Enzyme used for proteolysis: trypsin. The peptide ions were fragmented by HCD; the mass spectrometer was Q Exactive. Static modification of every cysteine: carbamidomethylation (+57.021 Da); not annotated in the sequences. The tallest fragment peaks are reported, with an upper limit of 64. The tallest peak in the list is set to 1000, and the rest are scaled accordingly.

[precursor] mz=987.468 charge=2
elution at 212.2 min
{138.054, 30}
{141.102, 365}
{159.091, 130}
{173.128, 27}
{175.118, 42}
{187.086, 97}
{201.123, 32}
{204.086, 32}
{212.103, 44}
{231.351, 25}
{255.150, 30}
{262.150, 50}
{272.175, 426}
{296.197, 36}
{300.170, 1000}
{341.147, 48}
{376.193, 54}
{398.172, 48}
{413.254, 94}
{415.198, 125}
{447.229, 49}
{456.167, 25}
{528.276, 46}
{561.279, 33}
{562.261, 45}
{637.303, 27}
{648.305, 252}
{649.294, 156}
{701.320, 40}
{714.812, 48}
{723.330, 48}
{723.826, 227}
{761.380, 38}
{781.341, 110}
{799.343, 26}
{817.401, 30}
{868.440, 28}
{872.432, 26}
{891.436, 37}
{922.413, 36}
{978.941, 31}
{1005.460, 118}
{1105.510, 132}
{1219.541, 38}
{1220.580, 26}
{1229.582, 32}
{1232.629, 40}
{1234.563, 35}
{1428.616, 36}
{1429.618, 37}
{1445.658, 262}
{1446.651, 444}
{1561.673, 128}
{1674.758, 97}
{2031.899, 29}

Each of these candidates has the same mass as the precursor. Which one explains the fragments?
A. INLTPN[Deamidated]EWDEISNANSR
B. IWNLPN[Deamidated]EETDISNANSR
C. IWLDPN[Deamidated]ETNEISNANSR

C, that is, IWLDPN[Deamidated]ETNEISNANSR. b and y ions with a match: 8 for A, 9 for B and 17 for C.

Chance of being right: 95%
Labelled peaks: {"y1": 175.118, "y2": 262.150, "y3": 376.193, "y4": 447.229, "y5": 561.279, "y6": 648.305, "y7": 761.380, "y10": 1105.510, "y11": 1234.563, "y13": 1446.651, "y13++": 723.826, "y14": 1561.673, "y14++": 781.341, "y15": 1674.758, "b2": 300.170, "b3": 413.254, "b4": 528.276, "y8-H2O": 872.432, "y13-H2O": 1428.616, "y13-NH3": 1429.618, "y13-H2O++": 714.812, "y16-NH3++": 922.413, "b6-NH3": 723.330, "a2": 272.175, "precursor-NH3++": 978.941, "internal IS-CO": 173.128, "internal IS": 201.123, "internal WLD": 415.198, "W immonium": 159.091}